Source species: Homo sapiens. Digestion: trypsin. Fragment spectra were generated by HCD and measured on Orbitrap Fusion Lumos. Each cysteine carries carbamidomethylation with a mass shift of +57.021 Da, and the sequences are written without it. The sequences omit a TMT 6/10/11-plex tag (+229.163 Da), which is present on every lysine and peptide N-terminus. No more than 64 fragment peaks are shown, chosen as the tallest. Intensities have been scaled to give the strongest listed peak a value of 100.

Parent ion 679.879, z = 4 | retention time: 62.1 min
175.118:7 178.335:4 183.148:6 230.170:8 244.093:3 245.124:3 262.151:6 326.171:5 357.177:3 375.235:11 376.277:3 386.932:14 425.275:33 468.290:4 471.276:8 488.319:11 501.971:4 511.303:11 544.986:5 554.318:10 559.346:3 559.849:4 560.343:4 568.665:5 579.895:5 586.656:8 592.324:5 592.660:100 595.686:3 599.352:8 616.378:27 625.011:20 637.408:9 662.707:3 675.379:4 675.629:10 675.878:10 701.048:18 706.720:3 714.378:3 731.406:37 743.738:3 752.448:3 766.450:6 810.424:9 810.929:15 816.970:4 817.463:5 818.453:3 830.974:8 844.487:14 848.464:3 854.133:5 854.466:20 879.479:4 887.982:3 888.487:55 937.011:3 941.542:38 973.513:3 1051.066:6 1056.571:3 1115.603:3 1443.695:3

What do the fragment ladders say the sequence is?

Since the precursor at m/z 679.879 has charge 4+, its neutral mass is 2715.487 Da.

y ions in order from the C-terminus, measured from water plus a proton (19.018):
y1 175.118: +156.100 = R
y2 262.151: +87.033 = S
y3 375.235: +113.084 = L/I
y4 488.319: +113.084 = L/I
y5 616.378: +128.059 = Q
y6 731.406: +115.028 = D
y7 844.487: +113.081 = L/I
y8 941.542: +97.055 = P
y9 1056.571: +115.029 = D
y? 1443.695: +387.124 = an unread stretch
What is left from the last y ion to MH+: 1272.80 = an unread stretch

The steps fix [gap 1272.80][gap 387.124]DPLDQLLSR, where a mass stands for residues that they leave open. Each L may be isoleucine.

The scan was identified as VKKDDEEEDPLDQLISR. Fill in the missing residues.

Gap 1272.80 -> (tmt)-VK(tmt)K(tmt)DD (1272.801)
Gap 387.124 -> EEE (387.128)
Its calculated mass is 2715.490 Da, and the precursor gives 2715.487.

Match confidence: 99%
Ions assigned: 175.118 (y1); 262.151 (y2); 375.235 (y3); 488.319 (y4); 616.378 (y5); 731.406 (y6); 844.487 (y7); 941.542 (y8); 471.276 (y8++); 1056.571 (y9); 1443.695 (y12); 579.895 (b4++); 386.932 (b4+++); 637.408 (b5++); 425.275 (b5+++); 468.290 (b6+++); 766.450 (b7++); 511.303 (b7+++); 830.974 (b8++); 554.318 (b8+++); 888.487 (b9++); 592.660 (b9+++); 937.011 (b10++); 625.011 (b10+++); 662.707 (b11+++); 1051.066 (b12++); 701.048 (b12+++); 743.738 (b13+++); 245.124 (y2-NH3); 599.352 (y5-NH3); 714.378 (y6-NH3); 879.479 (b9-H2O++); 675.379 (precursor-H2O++++); 675.629 (precursor-NH3++++); 244.093 (internal-DQ); 326.171 (internal-DPL); 357.177 (internal-LDQ); 230.170 (tag ion); 675.878 (precursor-NH3++++ M+1)